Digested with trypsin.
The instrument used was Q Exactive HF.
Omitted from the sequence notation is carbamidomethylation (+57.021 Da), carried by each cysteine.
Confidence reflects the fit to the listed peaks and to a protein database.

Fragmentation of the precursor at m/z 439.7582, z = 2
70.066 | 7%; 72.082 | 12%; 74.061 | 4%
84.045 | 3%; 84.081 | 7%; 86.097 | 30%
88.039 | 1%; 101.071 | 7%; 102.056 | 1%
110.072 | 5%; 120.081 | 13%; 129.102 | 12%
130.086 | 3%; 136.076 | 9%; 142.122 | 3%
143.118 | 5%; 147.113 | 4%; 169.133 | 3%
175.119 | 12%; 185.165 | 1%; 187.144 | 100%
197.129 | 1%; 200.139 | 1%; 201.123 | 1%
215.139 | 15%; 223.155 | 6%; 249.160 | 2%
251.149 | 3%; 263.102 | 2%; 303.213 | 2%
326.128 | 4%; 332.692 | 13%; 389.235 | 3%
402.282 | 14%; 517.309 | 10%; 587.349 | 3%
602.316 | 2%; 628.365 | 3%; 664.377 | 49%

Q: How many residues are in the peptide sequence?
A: It contains 7 residues.

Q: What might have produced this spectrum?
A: TIFDVKR (very strong, 99%)

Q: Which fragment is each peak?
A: imm. V = 72.082, a1 = 74.061, imm. K-NH3 = 84.081, imm. L/I = 86.097, imm. D = 88.039, imm. F = 120.081, y1 = 175.119, a2 = 187.144, b2-H2O = 197.129, b2 = 215.139, int(FD) = 263.102, y2 = 303.213, y5^2 = 332.692, y6^2 = 389.235, y3 = 402.282, y4 = 517.309, y5 = 664.377

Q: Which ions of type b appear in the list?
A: b2.

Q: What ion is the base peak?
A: The peak at m/z 187.144 comes from a2, that is, the first 2 residues (TI), charge 1+, minus CO.

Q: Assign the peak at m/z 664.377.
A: Ion: y5. m/z: 664.377. Corresponds to the last 5 residues (FDVKR), charge 1+.